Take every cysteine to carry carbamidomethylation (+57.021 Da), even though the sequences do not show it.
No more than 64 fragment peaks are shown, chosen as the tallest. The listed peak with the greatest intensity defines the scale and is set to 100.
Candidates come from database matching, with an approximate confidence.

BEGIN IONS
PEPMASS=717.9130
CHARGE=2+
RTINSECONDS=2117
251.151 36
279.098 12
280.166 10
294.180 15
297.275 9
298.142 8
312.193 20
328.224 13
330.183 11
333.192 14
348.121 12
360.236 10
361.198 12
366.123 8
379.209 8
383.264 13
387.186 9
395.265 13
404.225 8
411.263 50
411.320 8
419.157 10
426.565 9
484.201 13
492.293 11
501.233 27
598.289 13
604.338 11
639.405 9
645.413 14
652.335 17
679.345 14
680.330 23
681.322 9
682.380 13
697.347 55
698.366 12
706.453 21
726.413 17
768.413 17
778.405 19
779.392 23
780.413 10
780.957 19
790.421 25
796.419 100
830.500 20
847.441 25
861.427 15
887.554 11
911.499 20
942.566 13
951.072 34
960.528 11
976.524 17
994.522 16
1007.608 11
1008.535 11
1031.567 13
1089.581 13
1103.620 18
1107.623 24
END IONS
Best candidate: VSEANPVVPTLVPL
How sure: 0.99
Other possibilities: n/a
Mods: none
Elemental formula: C66H111N15O20
Precursor error: -1.1 ppm
Share of listed intensity explained: 45%
Bond coverage: 7 of 13
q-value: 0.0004
Taxon: Myxococcus xanthus
Precursor neutral mass: 1433.811 Da
Marked peaks:
int PTL-H2O: 294.18
b3-H2O: 298.14
int PTL: 312.19
y3: 328.22
b4: 387.19
int VPTL: 411.26
b5-NH3: 484.20
b5: 501.23
b6: 598.29
y6: 639.41
b7-H2O: 679.35
b7-NH3: 680.33
b7: 697.35
b8-H2O: 778.41
b8-NH3: 779.39
b8: 796.42
b10-H2O: 976.52
b10: 994.52
b11-H2O: 1089.58
b11: 1107.62

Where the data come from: The sample material stems from Myxococcus xanthus. Sample details: material: cells; treatment: biotin 100 µM and cephalexin 35 µg/ml; time: 4 h; medium: 1% CTT liquid medium; extract: streptavidin enrichment of biotinylated proteins, on-bead tryptic digest. Protease for the digest: trypsin. The spectra come from Orbitrap Exploris 480, and fragmentation was by HCD.